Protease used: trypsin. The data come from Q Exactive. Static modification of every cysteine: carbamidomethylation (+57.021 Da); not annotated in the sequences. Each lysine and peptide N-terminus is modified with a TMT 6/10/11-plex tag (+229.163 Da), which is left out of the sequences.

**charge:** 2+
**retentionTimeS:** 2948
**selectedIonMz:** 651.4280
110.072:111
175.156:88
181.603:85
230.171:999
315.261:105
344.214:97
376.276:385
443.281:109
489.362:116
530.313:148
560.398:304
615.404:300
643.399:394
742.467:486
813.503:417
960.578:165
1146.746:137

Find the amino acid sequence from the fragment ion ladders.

From precursor m/z 651.4280 and charge 2+, the neutral mass comes to 1300.841 Da.

Series: y; read from: C-terminus; start: water plus a proton (19.018):
y1 376.276: +357.258 = K(+229.16)
y2 489.362: +113.086 = L/I
y3 560.398: +71.036 = A
Difference between MH+ and the last y ion: 741.45 = an unresolved gap

The b ions, taken from the N-terminus, build up from a proton (1.007):
b 344.214: +343.207 = a gap consistent with N, or G + G, after taking off the terminal +229.16
b 443.281: +99.067 = V
b 530.313: +87.032 = S
b 643.399: +113.086 = L/I
b 742.467: +99.068 = V
b 813.503: +71.036 = A
From the last b ion to the whole peptide (MH+ - H2O): 470.34 = a gap that fits K(+229.16) + L/I (order open)

These singly charged ions give only part of the sequence: [343.207 Da]VSLVALK. Mass does not tell L from I, so L stands for either.

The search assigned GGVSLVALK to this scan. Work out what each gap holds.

Gap 343.207 -> [+229.1629]-GG (343.206)
Total: 1300.848 Da calculated, 1300.841 Da from the precursor.

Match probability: 0.99
Assigned peaks: 230.171 (whole tag), 344.214 (b2+), 376.276 (y1+), 443.281 (b3+), 489.362 (y2+), 530.313 (b4+), 560.398 (y3+), 615.404 (a5+), 643.399 (b5+), 742.467 (b6+), 813.503 (b7+)